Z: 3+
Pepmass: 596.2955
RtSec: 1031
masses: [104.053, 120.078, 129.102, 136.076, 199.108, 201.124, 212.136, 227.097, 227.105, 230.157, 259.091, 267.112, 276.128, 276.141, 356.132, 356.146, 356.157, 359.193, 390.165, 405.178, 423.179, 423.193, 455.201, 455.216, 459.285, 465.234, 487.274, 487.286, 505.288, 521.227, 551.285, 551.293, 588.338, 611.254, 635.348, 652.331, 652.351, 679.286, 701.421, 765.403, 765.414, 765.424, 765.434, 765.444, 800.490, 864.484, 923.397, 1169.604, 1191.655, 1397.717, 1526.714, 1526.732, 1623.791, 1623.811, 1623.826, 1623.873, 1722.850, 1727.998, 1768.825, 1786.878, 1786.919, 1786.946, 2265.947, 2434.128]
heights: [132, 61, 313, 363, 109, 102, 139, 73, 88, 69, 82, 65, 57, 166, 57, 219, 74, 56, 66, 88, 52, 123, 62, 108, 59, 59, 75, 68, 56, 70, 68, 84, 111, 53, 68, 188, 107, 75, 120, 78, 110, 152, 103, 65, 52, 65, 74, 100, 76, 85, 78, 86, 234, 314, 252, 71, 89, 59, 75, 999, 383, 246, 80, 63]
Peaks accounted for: {"parent": 1786.878, "Imm-Y": 136.076, "y(14)": 1623.791, "internal PEE": 356.146, "y(5)": 652.331, "y(4)++": 276.141, "Imm-M": 104.053, "y(3)": 423.193, "y(6)-CH4SO": 701.421, "y(5)-CH4SO": 588.338, "y(6)": 765.414, "internal PEEV": 455.216, "y(10)": 1169.604, "y(3)-H2O": 405.178, "y(13)": 1526.732, "y(12)": 1397.717, "b(8)": 923.397, "y(4)-CH4SO": 487.286, "y(4)": 551.285, "b(3)": 390.165, "y(7)": 864.484, "y(3)-CH4SO": 359.193, "y(7)-CH4SO": 800.490}
Possible sequences:
* YPEEVSSMVLTKM[Oxidation]KE	0.99
Modifications: oxidation on M13
Share of listed intensity explained: 46%
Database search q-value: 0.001
Protein: Heat shock cognate 71 kDa protein (HSPA8, P11142)
Location: 115-129
Order taken from the database: E4-V5, S6-M8, M13-E15

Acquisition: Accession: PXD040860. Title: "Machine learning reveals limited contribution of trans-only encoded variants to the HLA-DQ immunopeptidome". Organism of origin: Homo sapiens. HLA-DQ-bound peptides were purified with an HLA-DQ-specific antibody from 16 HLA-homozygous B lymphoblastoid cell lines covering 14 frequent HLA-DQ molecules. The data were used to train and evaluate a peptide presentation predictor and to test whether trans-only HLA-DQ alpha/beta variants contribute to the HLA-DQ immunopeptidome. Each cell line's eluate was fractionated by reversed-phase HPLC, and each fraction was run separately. Recorded for this sample: run type: fraction series; strain: IHW09100; material: HLA-homozygous B lymphoblastoid cells; medium: RPMI with 15% fetal bovine serum and sodium pyruvate; extract: HLA-DQ-bound peptides (SPVL3 antibody affinity eluate); fraction: RP-HPLC fraction 22. No digest: the peptides were measured without adding a protease. Mass spectrometer: TripleTOF 5600.